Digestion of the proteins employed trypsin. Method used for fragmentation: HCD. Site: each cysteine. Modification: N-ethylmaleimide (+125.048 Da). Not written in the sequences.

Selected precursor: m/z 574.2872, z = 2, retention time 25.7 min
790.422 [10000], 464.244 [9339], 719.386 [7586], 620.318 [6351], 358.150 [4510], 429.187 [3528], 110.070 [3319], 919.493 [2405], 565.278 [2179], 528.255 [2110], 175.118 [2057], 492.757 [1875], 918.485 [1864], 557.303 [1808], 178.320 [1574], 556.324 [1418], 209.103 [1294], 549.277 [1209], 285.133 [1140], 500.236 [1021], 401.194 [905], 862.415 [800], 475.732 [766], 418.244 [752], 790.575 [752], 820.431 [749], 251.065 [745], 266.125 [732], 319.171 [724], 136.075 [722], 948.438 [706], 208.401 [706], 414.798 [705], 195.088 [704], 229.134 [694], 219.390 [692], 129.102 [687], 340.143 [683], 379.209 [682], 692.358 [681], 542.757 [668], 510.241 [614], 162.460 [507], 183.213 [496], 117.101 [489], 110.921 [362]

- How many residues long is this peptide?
  Residue count: 11.

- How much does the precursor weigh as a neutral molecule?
  1146.560 Da, the result of (m/z minus 1.00728) times 2.

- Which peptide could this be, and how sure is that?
  YGHAVAMVGSR (99%)

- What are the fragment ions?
  imm. H 110.070; imm. Y 136.075; y1 175.118; int GH 195.088; int HA 209.103; int GHA 266.125; y3 319.171; b3-H2O 340.143; b3 358.150; int HAVA 379.209; a4 401.194; y4 418.244; b4 429.187; y9++ 464.244; y10++ 492.757; b5-H2O 510.241; b5 528.255; y5 549.277; prec-H2O++ 565.278; y6 620.318; y7 719.386; y8 790.422

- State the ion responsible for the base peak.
  Peak m/z 790.422 -> y8: the last 8 residues (AVAMVGSR), charge 1+.

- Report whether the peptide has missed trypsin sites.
  No site was missed.

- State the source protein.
  Cell polarity protein, Tea1 (Rt10032_c05g2231, A0A511KFM6, Rhodotorula toruloides), residues 285 to 295 (not unique: other genes encoding it, 3).

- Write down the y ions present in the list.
  y1, y3, y4, y5, y6, y7, y8, y9 and y10.